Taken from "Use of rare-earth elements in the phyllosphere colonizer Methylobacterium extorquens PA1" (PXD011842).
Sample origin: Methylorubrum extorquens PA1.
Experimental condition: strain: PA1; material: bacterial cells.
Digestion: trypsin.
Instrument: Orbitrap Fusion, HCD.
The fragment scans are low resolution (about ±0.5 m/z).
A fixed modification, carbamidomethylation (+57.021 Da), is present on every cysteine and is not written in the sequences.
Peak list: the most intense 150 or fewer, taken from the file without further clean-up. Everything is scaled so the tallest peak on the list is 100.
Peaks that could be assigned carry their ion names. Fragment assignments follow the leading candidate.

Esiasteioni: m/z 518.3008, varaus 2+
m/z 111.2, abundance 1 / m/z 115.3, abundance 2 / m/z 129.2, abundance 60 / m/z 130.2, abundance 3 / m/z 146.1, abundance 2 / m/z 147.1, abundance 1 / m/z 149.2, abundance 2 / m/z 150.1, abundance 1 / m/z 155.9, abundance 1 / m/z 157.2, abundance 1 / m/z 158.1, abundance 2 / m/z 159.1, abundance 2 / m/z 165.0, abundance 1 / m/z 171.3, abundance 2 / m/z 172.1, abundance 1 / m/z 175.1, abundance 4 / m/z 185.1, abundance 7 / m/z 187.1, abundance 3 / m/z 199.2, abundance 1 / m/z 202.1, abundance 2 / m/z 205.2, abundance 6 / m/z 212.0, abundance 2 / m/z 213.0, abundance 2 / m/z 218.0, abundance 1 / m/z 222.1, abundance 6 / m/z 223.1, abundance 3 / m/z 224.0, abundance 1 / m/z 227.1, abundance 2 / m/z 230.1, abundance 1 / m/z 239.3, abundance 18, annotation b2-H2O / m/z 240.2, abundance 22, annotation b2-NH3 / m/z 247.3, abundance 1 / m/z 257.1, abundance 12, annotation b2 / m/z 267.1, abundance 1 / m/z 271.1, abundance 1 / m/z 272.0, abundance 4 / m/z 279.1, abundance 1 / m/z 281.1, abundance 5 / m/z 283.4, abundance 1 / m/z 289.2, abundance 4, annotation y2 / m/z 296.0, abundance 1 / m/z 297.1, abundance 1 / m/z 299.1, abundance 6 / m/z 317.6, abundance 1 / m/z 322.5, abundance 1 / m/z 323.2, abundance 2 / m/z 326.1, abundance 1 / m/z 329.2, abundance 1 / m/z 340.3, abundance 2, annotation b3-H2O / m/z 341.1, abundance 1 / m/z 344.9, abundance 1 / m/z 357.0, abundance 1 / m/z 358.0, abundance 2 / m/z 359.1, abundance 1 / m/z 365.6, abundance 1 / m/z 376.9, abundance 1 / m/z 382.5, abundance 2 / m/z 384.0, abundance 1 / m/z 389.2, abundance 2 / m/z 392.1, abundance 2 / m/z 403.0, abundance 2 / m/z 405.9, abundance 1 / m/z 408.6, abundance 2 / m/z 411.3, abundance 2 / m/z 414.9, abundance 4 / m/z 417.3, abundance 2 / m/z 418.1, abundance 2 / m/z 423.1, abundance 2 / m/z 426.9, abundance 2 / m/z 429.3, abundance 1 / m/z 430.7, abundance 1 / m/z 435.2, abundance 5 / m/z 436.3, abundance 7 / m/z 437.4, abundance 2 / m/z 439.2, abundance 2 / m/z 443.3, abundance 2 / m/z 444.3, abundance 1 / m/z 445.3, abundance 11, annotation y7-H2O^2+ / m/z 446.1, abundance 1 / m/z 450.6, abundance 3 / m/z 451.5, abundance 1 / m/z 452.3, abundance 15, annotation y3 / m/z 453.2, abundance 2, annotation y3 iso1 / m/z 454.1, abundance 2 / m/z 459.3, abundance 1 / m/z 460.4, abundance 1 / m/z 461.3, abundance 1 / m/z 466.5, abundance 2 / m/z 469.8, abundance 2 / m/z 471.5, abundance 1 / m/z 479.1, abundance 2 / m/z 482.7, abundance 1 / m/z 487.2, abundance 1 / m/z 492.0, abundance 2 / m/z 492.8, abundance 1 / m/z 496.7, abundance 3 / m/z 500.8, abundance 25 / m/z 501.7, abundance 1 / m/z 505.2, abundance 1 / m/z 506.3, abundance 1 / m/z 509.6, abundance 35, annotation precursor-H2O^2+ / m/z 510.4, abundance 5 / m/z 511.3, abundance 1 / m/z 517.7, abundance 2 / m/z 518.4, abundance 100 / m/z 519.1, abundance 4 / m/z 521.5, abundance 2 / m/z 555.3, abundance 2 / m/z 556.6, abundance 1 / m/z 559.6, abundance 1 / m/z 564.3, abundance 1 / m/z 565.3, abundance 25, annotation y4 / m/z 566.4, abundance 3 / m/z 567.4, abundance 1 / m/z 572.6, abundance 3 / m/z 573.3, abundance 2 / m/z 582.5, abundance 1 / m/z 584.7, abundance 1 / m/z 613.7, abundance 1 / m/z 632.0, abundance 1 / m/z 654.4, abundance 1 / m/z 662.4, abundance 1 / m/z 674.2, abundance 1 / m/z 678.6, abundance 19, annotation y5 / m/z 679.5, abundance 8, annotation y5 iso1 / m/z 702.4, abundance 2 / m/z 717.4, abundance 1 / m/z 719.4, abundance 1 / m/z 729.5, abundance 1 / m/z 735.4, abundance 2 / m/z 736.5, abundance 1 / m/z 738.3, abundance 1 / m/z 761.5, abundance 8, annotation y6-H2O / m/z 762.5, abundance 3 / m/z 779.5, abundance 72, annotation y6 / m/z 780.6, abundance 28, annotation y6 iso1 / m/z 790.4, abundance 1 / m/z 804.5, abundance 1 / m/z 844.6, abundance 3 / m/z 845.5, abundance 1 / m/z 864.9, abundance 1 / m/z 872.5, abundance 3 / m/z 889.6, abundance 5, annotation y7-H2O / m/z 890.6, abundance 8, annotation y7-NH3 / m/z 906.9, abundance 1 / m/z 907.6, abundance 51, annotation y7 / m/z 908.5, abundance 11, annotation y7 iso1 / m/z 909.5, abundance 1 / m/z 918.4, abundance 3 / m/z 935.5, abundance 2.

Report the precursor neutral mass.
Result 1034.587 Da; calc: (m/z − 1.00728) × 2.

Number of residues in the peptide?
Peptide length = 8 residues.

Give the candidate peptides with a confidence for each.
KQTLIYNR
Match probability: 99%
Could also be: n/a

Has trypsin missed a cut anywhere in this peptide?
1, after K1.

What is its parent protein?
ATP synthase gamma chain (atpG, A9W2R2), residues 269 to 276.

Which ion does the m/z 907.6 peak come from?
Ion y7 is the peak at m/z 907.6: the last 7 residues (QTLIYNR), charge 1+.